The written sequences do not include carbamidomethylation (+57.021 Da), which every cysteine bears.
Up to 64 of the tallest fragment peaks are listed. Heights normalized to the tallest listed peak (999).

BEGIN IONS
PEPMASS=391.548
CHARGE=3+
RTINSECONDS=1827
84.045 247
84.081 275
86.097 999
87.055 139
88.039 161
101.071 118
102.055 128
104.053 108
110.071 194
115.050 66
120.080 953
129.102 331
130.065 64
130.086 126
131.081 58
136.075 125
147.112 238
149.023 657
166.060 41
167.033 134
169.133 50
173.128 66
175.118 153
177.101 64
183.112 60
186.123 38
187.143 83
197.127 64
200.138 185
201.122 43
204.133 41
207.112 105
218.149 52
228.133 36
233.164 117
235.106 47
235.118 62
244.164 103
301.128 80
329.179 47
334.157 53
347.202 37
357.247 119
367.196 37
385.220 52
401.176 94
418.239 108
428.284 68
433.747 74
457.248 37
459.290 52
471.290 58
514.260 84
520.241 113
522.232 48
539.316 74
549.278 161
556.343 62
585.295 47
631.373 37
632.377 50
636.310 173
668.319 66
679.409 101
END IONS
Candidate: DRELAEIQAK
Estimated confidence: 99%
Formula: C49H85N15O18
Matched intensity: 38%
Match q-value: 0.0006
Protein match: Lamin B1 (LMNB1, A0A671VN47)
Residues: 343-352
Neutral mass: 1171.622 Da
Residues the ladder does not order: D1-E3, I7-Q8
Peaks accounted for: y1 (147.11); y2 (218.15); y4 (459.29); b3 (401.18); b4 (514.26); b5 (585.30); y1-H2O (129.10); y1-NH3 (130.09); y2-H2O (200.14); y2-NH3 (201.12); y3-NH3 (329.18); a1 (88.04); imm E-H2O (84.05); imm K-NH3 (84.08); imm L/I (86.10); imm Q (101.07); imm E (102.06)

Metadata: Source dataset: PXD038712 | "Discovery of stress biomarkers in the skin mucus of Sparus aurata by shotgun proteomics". Sample origin: Sparus aurata. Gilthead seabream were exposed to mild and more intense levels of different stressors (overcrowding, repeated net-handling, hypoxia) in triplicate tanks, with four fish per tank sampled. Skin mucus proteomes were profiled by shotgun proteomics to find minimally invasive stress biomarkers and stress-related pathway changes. Conditions of this sample: material: skin mucus; treatment: hypoxia. The digestion used trypsin. MS used: Q Exactive.